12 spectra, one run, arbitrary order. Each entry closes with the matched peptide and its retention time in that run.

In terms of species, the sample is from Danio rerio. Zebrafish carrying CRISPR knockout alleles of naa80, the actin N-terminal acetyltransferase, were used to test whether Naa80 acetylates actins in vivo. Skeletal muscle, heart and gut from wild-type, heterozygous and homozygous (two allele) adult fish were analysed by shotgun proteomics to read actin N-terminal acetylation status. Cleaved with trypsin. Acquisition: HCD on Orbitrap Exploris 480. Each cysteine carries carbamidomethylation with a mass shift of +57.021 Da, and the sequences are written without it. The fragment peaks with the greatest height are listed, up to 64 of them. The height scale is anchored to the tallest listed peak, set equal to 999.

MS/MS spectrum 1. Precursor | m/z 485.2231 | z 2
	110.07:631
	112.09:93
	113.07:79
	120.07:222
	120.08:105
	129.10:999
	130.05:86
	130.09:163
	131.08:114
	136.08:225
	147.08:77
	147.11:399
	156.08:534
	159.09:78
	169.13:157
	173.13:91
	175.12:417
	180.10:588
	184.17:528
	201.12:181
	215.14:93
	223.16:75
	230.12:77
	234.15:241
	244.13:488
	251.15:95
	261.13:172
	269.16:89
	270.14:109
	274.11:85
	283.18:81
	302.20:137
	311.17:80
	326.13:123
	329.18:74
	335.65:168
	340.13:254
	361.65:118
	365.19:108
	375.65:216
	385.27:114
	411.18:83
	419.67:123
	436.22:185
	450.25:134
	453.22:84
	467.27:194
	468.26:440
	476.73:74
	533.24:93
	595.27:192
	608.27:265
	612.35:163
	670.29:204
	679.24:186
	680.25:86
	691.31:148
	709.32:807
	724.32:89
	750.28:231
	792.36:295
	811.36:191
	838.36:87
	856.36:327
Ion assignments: 147.11 y_1 +K, 234.15 y_2 +S, 365.19 y_3 +M, 436.22 y_4 +A, 608.27 y_6 +GD, 709.32 y_7 +T, 856.36 y_8 +M(+15.99), 261.13 b_2 +IM(+15.99), 129.10 y_1-18, 130.09 y_1-17, 533.24 y_5-18, 691.31 y_7-18, 792.36 y_8-64, 419.67 y_8-18^2, 453.22 p-64^2
Assignment: IM(+15.99)TGDAMSK (prob. 0.99)
RT (min): 24.1

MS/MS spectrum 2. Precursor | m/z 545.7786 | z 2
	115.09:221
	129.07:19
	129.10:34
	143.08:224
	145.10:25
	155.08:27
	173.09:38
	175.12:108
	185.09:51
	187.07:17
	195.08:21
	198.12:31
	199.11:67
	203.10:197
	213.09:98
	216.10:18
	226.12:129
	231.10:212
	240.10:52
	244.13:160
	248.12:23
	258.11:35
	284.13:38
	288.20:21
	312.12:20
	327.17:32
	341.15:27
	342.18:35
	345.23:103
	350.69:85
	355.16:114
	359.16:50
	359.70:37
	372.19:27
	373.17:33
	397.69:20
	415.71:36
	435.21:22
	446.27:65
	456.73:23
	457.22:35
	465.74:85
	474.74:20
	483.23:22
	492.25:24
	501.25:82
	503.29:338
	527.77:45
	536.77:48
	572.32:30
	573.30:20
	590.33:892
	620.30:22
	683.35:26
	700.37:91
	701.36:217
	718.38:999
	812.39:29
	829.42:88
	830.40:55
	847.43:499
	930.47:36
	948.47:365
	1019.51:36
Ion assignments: 175.12 y_1 +R, 288.20 y_2 +I, 345.23 y_3 +G, 446.27 y_4 +T, 503.29 y_5 +G, 590.33 y_6 +S, 718.38 y_7 +Q, 359.70 y_7^2, 847.43 y_8 +E, 948.47 y_9 +T, 1019.51 y_10 +A, 143.08 b_2 +AA, 244.13 b_3 +T, 373.17 b_4 +E, 572.32 y_6-18, 573.30 y_6-17, 700.37 y_7-18, 701.36 y_7-17, 350.69 y_7-18^2, 829.42 y_8-18, 830.40 y_8-17, 415.71 y_8-17^2, 930.47 y_9-18, 465.74 y_9-18^2, 501.25 y_10-18^2, 226.12 b_3-18, 355.16 b_4-18, 483.23 b_5-18, 115.09 a_2, 536.77 p-18^2, 145.10 AT-28 internal, 155.08 AT-18 internal, 173.09 AT internal, 203.10 TE-28 internal, 213.09 TE-18 internal, 216.10 QS internal, 231.10 TE internal, 240.10 EQ-18 internal, 258.11 EQ internal, 341.15 TEQ-18 internal, 359.16 TEQ internal
Assignment: AATEQSGTGIR (prob. 0.99)
RT (min): 22.7

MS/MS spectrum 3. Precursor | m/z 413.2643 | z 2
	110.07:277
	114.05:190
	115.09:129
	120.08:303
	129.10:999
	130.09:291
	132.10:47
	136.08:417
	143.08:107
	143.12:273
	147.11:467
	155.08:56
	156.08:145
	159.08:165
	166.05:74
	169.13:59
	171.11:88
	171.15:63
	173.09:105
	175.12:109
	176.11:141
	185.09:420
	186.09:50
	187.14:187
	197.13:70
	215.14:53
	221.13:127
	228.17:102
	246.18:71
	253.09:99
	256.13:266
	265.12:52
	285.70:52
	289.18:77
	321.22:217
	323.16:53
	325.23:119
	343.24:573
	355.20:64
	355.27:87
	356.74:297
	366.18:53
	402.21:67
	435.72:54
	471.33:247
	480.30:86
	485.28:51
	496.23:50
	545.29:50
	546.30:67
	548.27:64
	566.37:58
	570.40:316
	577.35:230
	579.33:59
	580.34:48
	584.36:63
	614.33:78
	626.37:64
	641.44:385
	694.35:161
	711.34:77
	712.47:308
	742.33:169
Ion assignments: 147.11 y_1 +K, 246.18 y_2 +V, 343.24 y_3 +P, 471.33 y_4 +K, 570.40 y_5 +V, 285.70 y_5^2, 641.44 y_6 +A, 321.22 y_6^2, 712.47 y_7 +A, 356.74 y_7^2, 114.05 b_1 +(+42.01)-A, 185.09 b_2 +A, 256.13 b_3 +A, 355.20 b_4 +V, 580.34 b_6 +KP, 129.10 y_1-18, 130.09 y_1-17, 228.17 y_2-18, 325.23 y_3-18, 115.09 AA-28 internal, 143.08 AA internal, 143.12 AV-28 internal, 169.13 PV-28 internal, 171.11 AV internal, 197.13 PV internal
Assignment: (+42.01)-AAAVKPVK (prob. 0.99)
RT (min): 28.1

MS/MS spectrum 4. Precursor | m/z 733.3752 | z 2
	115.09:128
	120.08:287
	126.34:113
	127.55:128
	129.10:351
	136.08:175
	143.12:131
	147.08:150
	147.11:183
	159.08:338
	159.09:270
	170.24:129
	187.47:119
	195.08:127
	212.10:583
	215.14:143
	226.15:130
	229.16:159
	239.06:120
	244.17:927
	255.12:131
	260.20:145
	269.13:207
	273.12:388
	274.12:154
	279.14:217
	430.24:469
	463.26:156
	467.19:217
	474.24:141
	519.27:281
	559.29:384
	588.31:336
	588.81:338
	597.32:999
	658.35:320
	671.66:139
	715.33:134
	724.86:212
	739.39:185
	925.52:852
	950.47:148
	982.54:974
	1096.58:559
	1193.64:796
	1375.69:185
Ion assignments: 147.11 y_1 +K, 244.17 y_2 +P, 430.24 y_3 +W, 559.29 y_4 +E, 658.35 y_5 +V, 925.52 y_8 +PGL, 463.26 y_8^2, 982.54 y_9 +G, 1096.58 y_10 +N, 1193.64 y_11 +P, 597.32 y_11^2, 159.08 b_2 +TG, 273.12 b_3 +N, 129.10 y_1-18, 588.31 y_11-18^2, 588.81 y_11-17^2, 467.19 b_5-17, 724.86 p-17^2, 212.10 NP internal, 269.13 GNP internal, 159.09 immonium W
Assignment: TGNPNGPGLVEWPK (prob. 0.99)
RT (min): 77.3

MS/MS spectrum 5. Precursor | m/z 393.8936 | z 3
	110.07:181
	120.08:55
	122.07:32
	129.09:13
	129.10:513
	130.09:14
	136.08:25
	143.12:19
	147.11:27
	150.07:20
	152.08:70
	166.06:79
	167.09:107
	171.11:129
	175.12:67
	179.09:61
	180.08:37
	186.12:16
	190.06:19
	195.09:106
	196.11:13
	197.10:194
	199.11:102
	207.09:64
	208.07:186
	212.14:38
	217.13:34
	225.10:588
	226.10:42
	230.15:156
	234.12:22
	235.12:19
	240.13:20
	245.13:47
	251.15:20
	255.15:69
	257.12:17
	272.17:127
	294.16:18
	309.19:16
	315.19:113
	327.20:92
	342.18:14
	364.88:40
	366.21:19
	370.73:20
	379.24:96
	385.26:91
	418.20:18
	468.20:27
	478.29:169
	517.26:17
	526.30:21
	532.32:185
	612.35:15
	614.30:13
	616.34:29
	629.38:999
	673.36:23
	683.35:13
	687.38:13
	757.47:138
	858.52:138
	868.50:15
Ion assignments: 175.12 y_1 +R, 272.17 y_2 +P, 385.26 y_3 +I, 532.32 y_4 +F, 629.38 y_5 +P, 315.19 y_5^2, 757.47 y_6 +K, 379.24 y_6^2, 858.52 y_7 +T, 478.29 y_8^2 +P, 364.88 y_9^3 +H, 225.10 b_2 +SH, 255.15 y_2-17, 612.35 y_5-17, 370.73 y_6-17^2, 207.09 b_2-18, 197.10 a_2, 294.16 a_3, 171.11 PT-28 internal, 199.11 PT internal, 212.14 TK-18 internal, 217.13 PF-28 internal, 230.15 TK internal, 235.12 HP internal, 245.13 PF internal, 309.19 PTK-18 internal, 327.20 PTK internal, 110.07 immonium H, 120.08 immonium F
Assignment: SHPTKPFIPR (prob. 0.99)
RT (min): 26.2

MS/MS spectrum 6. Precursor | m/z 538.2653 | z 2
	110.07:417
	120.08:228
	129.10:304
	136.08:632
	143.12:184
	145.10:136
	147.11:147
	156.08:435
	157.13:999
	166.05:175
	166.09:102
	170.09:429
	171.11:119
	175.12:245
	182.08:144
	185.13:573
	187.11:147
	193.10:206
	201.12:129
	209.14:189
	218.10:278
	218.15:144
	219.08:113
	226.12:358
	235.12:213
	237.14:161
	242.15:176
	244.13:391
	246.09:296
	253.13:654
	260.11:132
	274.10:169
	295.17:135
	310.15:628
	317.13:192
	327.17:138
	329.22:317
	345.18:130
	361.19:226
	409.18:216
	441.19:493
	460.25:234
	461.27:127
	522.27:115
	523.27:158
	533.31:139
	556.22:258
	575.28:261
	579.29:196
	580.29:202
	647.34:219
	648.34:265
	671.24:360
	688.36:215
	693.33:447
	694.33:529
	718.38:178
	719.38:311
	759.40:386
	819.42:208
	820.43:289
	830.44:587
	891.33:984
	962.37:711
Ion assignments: 175.12 y_1 +R, 361.19 y_3 +AD, 460.25 y_4 +V, 575.28 y_5 +D, 688.36 y_6 +I, 759.40 y_7 +A, 830.44 y_8 +A, 246.09 b_2 +NM, 317.13 b_3 +A, 218.10 a_2
Assignment: NMAAIDVADR (prob. 0.99)
Probably co-isolated: HVGDLGNVTADASGVAK, charge 3, m/z 537.61; its peaks: 147.11 y_1, 218.15 y_2, 237.14 b_2, 409.18 b_4, 522.27 b_5, 579.29 b_6, 647.34 y_7, 693.33 b_7, 718.38 y_8, 819.42 y_9
RT (min): 48.1

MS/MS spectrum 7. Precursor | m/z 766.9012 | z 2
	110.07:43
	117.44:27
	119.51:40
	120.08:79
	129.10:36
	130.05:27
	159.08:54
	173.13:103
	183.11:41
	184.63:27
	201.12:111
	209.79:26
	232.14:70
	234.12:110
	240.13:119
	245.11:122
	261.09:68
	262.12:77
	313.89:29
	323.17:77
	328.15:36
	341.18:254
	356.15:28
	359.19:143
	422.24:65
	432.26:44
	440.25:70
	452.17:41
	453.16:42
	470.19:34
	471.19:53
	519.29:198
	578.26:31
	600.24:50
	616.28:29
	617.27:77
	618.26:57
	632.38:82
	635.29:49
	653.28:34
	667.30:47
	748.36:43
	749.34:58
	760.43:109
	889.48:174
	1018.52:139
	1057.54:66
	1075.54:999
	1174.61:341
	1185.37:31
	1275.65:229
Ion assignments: 232.14 y_2 +GR, 432.26 y_4 +SI, 519.29 y_5 +S, 632.38 y_6 +I, 760.43 y_7 +Q, 889.48 y_8 +E, 1018.52 y_9 +E, 1075.54 y_10 +G, 1174.61 y_11 +V, 1275.65 y_12 +T, 159.08 b_2 +AS, 359.19 b_4 +VT, 1057.54 y_10-18, 240.13 b_3-18, 341.18 b_4-18, 440.25 b_5-18, 173.13 VT-28 internal, 183.11 VT-18 internal, 201.12 VT internal
Assignment: ASVTVGEEQISSIGR (prob. 0.99)
RT (min): 68.4

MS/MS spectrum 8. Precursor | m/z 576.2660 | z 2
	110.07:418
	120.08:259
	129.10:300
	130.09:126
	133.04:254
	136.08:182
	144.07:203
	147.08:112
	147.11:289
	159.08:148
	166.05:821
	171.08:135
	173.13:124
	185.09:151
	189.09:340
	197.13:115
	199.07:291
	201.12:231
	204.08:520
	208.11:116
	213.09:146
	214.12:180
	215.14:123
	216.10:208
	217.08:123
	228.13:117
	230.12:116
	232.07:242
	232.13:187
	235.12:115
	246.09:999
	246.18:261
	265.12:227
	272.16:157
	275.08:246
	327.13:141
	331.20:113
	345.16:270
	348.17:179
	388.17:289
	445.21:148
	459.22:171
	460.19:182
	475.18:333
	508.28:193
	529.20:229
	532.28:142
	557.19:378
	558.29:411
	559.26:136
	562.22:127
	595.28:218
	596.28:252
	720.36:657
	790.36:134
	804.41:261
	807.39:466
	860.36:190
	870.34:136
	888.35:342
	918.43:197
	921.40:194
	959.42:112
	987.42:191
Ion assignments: 147.11 y_1 +K, 246.18 y_2 +V, 508.28 y_4 +FD, 720.36 y_6 +PD, 807.39 y_7 +S, 217.08 b_2 +DT, 129.10 y_1-18, 130.09 y_1-17, 790.36 y_7-17, 918.43 y_8-17, 459.22 y_8-18^2, 199.07 b_2-18, 189.09 a_2, 475.18 PDFD internal, 120.08 immonium F
Assignment: DTQSPDFDVK (prob. 0.99)
RT (min): 46.0

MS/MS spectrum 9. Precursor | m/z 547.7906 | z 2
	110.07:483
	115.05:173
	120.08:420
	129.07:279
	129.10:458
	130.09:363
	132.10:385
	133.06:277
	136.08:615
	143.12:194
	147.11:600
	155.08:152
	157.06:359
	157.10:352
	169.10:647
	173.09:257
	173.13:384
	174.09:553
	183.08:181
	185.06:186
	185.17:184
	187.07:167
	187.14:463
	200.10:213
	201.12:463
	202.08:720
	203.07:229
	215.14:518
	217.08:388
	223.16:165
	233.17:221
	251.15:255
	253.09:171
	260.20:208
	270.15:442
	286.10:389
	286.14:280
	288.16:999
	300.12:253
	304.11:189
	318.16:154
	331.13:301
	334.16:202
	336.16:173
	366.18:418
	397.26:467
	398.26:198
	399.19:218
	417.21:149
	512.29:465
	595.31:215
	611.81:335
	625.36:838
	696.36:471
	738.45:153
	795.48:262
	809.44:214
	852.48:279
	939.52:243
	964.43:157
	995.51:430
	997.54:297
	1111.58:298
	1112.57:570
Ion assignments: 147.11 y_1 +K, 595.31 y_5, 696.36 y_6 +T, 809.44 y_7 +I, 995.51 y_9 +GE, 157.10 b_2 +VG, 286.14 b_3 +E, 130.09 y_1-17, 129.10 a_2, 120.08 immonium F
Assignment: VGEITAETFK (prob. 0.99)
RT (min): 53.6

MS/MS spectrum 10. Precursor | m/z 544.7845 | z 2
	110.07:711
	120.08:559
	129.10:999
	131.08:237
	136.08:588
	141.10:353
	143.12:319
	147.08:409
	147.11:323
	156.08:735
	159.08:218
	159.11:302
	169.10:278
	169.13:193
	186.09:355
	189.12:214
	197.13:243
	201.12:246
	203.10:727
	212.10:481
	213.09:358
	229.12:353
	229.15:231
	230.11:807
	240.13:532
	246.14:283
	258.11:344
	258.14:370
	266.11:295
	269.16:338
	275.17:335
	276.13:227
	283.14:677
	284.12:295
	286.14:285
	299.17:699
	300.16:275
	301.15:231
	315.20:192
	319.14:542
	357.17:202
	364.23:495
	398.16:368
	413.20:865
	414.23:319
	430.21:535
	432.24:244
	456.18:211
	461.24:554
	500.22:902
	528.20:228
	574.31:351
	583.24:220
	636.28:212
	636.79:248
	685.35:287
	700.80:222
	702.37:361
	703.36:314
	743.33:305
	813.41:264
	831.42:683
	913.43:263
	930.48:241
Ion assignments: 147.11 y_1 +K, 275.17 y_2 +Q, 461.24 y_4 +AD, 574.31 y_5 +I, 702.37 y_6 +Q, 831.42 y_7 +E, 930.48 y_8 +V, 159.08 b_2 +AS, 258.14 b_3 +V, 129.10 y_1-18, 685.35 y_6-17, 813.41 y_7-18, 240.13 b_3-18, 131.08 a_2
Assignment: ASVEQIADQK (prob. 0.99)
RT (min): 32.1

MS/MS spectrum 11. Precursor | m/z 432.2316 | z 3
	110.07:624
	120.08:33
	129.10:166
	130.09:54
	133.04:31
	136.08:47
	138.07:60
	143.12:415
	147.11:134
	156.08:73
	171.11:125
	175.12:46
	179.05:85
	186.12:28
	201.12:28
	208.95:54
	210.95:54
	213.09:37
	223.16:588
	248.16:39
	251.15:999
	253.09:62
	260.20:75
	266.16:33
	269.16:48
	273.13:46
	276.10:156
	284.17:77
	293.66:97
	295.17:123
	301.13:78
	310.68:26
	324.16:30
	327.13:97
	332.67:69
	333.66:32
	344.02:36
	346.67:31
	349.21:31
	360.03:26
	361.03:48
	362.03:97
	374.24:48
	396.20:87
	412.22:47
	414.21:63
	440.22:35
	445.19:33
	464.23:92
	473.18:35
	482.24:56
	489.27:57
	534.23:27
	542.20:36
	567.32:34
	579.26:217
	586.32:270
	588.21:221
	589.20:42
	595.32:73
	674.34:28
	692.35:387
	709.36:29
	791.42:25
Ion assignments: 147.11 y_1 +K, 260.20 y_2 +L, 374.24 y_3 +N, 489.27 y_4 +D, 586.32 y_5 +P, 293.66 y_5^2, 266.16 b_2 +HK, 482.24 b_4 +TD, 595.32 b_5 +L, 709.36 b_6 +N, 129.10 y_1-18, 130.09 y_1-17, 346.67 b_6-17^2, 567.32 a_5, 327.13 NPD internal, 440.22 DLNP internal, 110.07 immonium H
Assignment: HKTDLNPDNLK (prob. 0.99)
RT (min): 25.3

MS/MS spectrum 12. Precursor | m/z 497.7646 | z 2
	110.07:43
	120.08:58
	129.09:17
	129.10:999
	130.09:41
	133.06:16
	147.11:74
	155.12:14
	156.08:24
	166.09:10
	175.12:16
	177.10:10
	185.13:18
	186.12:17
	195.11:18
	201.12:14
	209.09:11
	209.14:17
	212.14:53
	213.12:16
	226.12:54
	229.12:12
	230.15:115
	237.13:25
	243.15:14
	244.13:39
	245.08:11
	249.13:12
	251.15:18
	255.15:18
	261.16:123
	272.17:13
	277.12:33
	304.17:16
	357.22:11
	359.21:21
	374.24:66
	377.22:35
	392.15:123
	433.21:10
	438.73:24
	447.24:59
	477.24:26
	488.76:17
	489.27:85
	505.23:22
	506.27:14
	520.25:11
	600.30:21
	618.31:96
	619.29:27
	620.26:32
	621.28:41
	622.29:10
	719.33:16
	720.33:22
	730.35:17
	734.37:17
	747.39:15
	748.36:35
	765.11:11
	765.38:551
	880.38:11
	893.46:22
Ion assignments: 147.11 y_1 +K, 261.16 y_2 +N, 374.24 y_3 +L, 489.27 y_4 +D, 618.31 y_5 +E, 765.38 y_6 +F, 893.46 y_7 +K, 447.24 y_7^2, 230.15 b_2 +TK, 377.22 b_3 +F, 506.27 b_4 +E, 734.37 b_6 +DL, 129.10 y_1-18, 130.09 y_1-17, 243.15 y_2-18, 244.13 y_2-17, 357.22 y_3-17, 600.30 y_5-18, 748.36 y_6-17, 438.73 y_7-17^2, 212.14 b_2-18, 213.12 b_2-17, 359.21 b_3-18, 488.76 p-18^2, 201.12 DL-28 internal, 229.12 DL internal, 245.08 ED internal, 249.13 FE-28 internal, 277.12 FE internal, 392.15 FED internal, 505.23 FEDL internal, 120.08 immonium F
Assignment: TKFEDLNK (prob. 0.99)
RT (min): 26.0